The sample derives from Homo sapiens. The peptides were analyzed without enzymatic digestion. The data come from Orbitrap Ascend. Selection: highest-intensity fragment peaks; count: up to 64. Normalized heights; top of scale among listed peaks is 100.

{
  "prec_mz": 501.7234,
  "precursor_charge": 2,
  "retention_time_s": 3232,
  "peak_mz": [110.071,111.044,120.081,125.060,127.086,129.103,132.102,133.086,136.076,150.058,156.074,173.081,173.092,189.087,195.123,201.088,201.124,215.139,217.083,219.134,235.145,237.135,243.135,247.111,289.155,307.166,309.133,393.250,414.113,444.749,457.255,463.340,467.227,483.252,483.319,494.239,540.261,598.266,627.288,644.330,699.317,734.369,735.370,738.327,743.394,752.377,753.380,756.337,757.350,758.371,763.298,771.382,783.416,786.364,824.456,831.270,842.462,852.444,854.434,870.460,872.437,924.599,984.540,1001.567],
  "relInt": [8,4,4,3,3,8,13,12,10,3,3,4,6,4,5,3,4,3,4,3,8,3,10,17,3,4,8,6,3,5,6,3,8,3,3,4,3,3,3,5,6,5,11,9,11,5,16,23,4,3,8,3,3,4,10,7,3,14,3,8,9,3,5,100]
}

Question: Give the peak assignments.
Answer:
150.058 → y1+
247.111 → y2+
786.364 → y7+
217.083 → b2+
467.227 → b4+
598.266 → b5+
699.317 → b6+
756.337 → b7+
738.327 → b7-H2O+
189.087 → a2+
110.071 → imm H

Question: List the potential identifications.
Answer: SEIHMTGPM
Confidence: 99%
Alternatives: -

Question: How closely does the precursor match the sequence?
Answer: Error in ppm: +1.2 (calculated m/z 501.7228).